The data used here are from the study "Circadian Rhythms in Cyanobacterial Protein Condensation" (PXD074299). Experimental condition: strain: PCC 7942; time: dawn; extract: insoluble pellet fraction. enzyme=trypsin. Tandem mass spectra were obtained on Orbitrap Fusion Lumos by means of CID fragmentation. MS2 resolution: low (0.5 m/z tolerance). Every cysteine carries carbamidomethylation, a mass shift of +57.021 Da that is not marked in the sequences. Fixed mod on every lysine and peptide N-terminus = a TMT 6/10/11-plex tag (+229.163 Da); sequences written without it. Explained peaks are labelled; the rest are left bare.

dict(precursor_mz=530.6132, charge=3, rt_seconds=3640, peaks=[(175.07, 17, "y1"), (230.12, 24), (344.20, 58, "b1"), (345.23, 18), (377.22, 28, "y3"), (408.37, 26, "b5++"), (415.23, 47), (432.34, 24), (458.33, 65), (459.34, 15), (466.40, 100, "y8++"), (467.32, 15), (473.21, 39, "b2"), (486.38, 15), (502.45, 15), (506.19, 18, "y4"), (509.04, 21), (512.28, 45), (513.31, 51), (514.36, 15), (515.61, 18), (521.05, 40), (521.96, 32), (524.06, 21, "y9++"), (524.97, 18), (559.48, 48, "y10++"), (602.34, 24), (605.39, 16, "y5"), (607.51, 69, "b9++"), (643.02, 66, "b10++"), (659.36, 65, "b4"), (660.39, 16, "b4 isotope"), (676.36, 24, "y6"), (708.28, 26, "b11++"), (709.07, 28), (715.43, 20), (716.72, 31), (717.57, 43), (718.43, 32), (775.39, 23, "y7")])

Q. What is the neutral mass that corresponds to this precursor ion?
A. Taking the proton mass 1.00728 off the m/z and then multiplying by 3 gives 1588.818 Da.

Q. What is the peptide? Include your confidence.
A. NEADRVAVEAMR
Posterior probability: 99%

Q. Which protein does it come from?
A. D-fructose 1,6-bisphosphatase class 2/sedoheptulose 1,7-bisphosphatase (Synpcc7942_0505, Q31QY2), residues 30 to 41.

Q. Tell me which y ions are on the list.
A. y1, y3, y4, y5, y6, y7, y8, y9 and y10.

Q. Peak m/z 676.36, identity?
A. The peak at m/z 676.36 comes from y6, that is, the last 6 residues (AVEAMR), charge 1+.

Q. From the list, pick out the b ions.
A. b1, b2, b4, b5, b9, b10 and b11.